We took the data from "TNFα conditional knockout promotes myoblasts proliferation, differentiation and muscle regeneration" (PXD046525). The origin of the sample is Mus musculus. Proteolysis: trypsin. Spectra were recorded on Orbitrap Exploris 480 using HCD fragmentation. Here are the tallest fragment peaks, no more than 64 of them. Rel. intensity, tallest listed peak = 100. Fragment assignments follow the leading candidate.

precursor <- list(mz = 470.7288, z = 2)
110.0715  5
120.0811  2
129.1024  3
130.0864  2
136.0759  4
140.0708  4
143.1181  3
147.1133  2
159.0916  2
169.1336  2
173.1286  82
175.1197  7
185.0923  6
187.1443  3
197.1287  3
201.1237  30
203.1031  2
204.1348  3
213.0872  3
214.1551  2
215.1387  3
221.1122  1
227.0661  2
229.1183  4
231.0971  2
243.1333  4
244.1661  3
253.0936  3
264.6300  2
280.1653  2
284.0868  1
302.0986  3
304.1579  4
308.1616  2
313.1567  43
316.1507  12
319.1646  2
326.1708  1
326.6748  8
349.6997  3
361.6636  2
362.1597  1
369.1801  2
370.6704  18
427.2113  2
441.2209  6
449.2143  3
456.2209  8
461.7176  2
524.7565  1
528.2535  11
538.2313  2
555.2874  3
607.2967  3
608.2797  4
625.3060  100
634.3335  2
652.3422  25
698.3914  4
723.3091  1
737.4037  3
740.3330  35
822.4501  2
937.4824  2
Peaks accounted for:
175.1197  y1 +R
441.2209  y3 +HE
528.2535  y4 +S
264.6300  y4^2
625.3060  y5 +P
313.1567  y5^2
740.3330  y6 +D
370.6704  y6^2
427.2113  y7^2 +L
201.1237  b2 +SL
316.1507  b3 +D
607.2967  y5-H2O
608.2797  y5-NH3
723.3091  y6-NH3
361.6636  y6-H2O^2
362.1597  y6-NH3^2
173.1286  a2
185.0923  internal PS
213.0872  internal DP
229.1183  internal LD
326.1708  internal LDP
110.0715  immonium H
Peptide matches:
1. SLDPSHER (prob. 0.99)
Modified residues: none
Mass error: +2.2 ppm
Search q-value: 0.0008
From protein: Prolyl 4-hydroxylase subunit alpha-2 (P4ha2, Q60716)
Measured neutral mass: 939.443 Da
Stretches of unproven order: H6-E7